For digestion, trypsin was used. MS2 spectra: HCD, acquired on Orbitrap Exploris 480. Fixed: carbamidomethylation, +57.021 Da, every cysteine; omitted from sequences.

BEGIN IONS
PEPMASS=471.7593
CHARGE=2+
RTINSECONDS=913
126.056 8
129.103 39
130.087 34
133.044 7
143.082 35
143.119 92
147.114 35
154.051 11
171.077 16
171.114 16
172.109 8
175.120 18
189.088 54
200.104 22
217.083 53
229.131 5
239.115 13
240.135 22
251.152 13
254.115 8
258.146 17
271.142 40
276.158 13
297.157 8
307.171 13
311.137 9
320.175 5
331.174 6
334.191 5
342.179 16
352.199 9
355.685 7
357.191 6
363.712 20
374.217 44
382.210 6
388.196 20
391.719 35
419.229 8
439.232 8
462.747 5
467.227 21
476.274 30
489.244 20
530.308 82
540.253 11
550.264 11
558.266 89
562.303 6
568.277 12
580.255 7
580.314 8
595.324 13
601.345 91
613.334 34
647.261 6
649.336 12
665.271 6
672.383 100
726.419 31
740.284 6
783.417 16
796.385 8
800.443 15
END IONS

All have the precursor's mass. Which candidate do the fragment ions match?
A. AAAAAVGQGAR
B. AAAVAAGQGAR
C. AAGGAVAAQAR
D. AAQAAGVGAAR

(D)
Matches among the b and y ions: 3 for A, 3 for B, 5 for C and 9 for D.

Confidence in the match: 0.99
Peak annotations:
143.082 b2
175.120 y1
200.104 int(AAG)
229.131 y2-NH3
254.115 b3-NH3
271.142 b3
342.179 b4
357.191 y4-NH3
374.217 y4
530.308 y6
601.345 y7
672.383 y8
783.417 y9-NH3
800.443 y9